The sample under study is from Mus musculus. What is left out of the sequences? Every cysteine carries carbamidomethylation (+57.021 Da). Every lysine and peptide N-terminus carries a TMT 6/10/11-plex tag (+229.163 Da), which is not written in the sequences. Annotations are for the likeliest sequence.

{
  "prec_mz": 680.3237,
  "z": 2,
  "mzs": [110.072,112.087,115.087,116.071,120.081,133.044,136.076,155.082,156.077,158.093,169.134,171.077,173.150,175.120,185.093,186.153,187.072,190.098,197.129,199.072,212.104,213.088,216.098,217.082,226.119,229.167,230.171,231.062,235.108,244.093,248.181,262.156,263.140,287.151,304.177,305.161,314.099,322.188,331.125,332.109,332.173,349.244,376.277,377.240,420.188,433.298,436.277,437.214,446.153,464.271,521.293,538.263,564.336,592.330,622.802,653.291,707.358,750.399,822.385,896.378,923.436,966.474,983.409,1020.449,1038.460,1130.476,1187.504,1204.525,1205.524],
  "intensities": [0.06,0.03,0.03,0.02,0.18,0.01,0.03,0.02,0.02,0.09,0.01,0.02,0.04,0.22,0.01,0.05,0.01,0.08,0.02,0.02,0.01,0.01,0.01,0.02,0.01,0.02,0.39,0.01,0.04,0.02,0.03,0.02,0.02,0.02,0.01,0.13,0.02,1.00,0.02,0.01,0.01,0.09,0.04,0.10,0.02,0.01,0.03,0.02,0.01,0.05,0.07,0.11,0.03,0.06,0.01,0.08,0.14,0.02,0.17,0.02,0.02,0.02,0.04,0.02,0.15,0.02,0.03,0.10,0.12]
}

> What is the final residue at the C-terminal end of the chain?
Residue: arginine (R).

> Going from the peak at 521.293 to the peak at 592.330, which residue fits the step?
The residue mass of alanine (A) is 71.037, which matches the gap of 71.037.

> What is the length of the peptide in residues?
10 residues in total.

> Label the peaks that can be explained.
175.120 → y1 +R
322.188 → y2 +F
437.214 → y3 +D
538.263 → y4 +T
653.291 → y5 +D
896.378 → y8 +GAN(+0.98)
983.409 → y9 +S
377.240 → b1 +F
464.271 → b2 +S
521.293 → b3 +G
592.330 → b4 +A
707.358 → b5 +N(+0.98)
822.385 → b6 +D
923.436 → b7 +T
1038.460 → b8 +D
158.093 → y1-NH3
304.177 → y2-H2O
305.161 → y2-NH3
1020.449 → b8-H2O
349.244 → a1
436.277 → a2
564.336 → a4
187.072 → int AN(+0.98)
199.072 → int DT-H2O
216.098 → int SGA
217.082 → int DT
231.062 → int N(+0.98)D
244.093 → int GAN(+0.98)
314.099 → int N(+0.98)DT-H2O
331.125 → int SGAN(+0.98)
332.109 → int N(+0.98)DT
112.087 → Imm-R-NH3
120.081 → Imm-F
230.171 → cleaved tag

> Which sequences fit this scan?
FSGAN(+0.98)DTDFR
Conf.: 99%

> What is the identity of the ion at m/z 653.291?
The ion at m/z 653.291 is y5, corresponding to the last 5 residues (DTDFR), charge 1+.

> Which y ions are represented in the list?
y1, y2, y3, y4, y5, y8 and y9.

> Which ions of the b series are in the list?
b1, b2, b3, b4, b5, b6, b7 and b8.